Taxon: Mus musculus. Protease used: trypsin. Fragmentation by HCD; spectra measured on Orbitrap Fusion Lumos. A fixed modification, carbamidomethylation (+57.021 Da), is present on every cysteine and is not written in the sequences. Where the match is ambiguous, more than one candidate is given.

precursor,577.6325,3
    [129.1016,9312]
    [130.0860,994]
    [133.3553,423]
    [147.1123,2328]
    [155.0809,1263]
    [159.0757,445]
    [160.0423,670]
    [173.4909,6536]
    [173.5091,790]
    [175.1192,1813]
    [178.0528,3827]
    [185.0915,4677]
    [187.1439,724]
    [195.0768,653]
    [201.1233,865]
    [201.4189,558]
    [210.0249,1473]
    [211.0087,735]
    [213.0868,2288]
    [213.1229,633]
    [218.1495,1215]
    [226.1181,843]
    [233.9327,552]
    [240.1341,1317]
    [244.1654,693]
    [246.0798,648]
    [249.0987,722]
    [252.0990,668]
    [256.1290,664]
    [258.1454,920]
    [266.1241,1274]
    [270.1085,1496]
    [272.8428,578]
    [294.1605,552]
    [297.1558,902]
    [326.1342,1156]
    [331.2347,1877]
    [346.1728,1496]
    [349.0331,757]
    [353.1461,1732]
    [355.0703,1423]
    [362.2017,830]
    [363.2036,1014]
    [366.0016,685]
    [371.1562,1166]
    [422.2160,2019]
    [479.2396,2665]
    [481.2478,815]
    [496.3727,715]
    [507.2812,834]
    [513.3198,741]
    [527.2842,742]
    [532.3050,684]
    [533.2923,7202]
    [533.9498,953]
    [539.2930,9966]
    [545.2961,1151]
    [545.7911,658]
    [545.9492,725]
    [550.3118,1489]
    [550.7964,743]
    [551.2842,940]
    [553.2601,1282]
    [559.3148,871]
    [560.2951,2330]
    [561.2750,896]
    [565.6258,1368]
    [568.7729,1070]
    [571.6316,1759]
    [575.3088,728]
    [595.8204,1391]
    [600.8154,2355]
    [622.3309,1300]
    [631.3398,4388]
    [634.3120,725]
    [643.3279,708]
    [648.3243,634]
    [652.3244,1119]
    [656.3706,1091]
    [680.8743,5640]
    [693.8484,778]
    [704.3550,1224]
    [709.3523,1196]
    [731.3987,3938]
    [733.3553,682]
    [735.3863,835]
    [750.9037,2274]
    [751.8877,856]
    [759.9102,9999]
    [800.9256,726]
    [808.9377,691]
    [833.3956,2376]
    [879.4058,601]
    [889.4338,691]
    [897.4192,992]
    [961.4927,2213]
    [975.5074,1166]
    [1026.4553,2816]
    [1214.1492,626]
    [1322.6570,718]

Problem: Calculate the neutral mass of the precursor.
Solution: Computed: 1729.876 Da. Method: (m/z − 1.00728) × 3.

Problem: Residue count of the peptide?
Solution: A total of 16 residues.

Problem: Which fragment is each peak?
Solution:
147.1123	y1
218.1495	y2
331.2347	y3
575.3088	y5
704.3550	y6
833.3956	y7
961.4927	y8
481.2478	y8(2+)
545.2961	y9(2+)
595.8204	y10(2+)
631.3398	y11(2+)
680.8743	y12(2+)
731.3987	y13(2+)
759.9102	y14(2+)
539.2930	y15(3+)
213.0868	b2
270.1085	b3
371.1562	b4
643.3279	b12(2+)
129.1016	y1-18
130.0860	y1-17
201.1233	y2-17
622.3309	y11-18(2+)
750.9037	y14-18(2+)
195.0768	b2-18
252.0990	b3-18
353.1461	b4-18
634.3120	b12-18(2+)
185.0915	a2
571.6316	parent-18(3+)
240.1341	int GTV-18
256.1290	int PGT
258.1454	int GTV
527.2842	int PGTVAT

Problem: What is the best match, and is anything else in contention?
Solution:
#1 DPGTVATKKEEEDLAK | 0.99